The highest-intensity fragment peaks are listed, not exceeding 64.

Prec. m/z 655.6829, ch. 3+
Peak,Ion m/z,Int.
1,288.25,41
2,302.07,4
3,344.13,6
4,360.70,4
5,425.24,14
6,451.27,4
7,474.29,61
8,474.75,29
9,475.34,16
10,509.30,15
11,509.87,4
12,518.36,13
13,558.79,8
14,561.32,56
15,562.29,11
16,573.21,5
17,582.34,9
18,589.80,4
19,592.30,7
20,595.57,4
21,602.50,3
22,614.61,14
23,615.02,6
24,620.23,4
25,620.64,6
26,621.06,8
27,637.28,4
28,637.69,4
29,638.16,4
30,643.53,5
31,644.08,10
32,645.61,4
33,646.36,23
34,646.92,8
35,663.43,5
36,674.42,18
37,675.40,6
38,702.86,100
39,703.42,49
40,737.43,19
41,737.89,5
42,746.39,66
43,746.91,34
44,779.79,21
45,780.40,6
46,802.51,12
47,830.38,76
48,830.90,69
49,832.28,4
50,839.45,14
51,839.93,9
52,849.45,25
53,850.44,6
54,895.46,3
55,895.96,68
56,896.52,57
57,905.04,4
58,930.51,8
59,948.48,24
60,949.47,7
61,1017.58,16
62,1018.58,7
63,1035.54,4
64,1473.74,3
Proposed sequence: [+304.2071]-SAEAGEVSQQLSWIR
Chance of being right: 99%
Modifications: a TMTpro tag on the N-terminus
Share of listed intensity explained: 67%
Cleavages seen: 11 of 14
Peak annotations: [(288.25, "y2"), (425.24, "b6^2"), (474.29, "y3"), (474.75, "b7^2"), (509.30, "y8^2 or b8-H2O^2"), (518.36, "b8^2"), (558.79, "y9^2"), (561.32, "y4"), (562.29, "y4+i"), (582.34, "b9^2"), (592.30, "b3"), (614.61, "y10-H2O^2"), (646.36, "b10^2"), (663.43, "b4"), (674.42, "y5"), (675.40, "y5+i"), (702.86, "b11^2"), (737.43, "b12-H2O^2"), (746.39, "b12^2"), (802.51, "y6"), (830.38, "b13-H2O^2"), (839.45, "b13^2"), (849.45, "b6"), (850.44, "b6+i"), (895.96, "b14^2"), (948.48, "b7"), (949.47, "b7+i"), (1017.58, "y8"), (1018.58, "y8+i"), (1035.54, "b8"), (1473.74, "b12-H2O")]

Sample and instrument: organism=Streptomyces formicae. Recorded for this sample: material: whole-cell biomass; medium: SFM agar; time: 5 days growth. The digestion used trypsin. Instrument used: Orbitrap Eclipse. Fragmentation used: CID. MS2 resolution: low (0.5 m/z tolerance).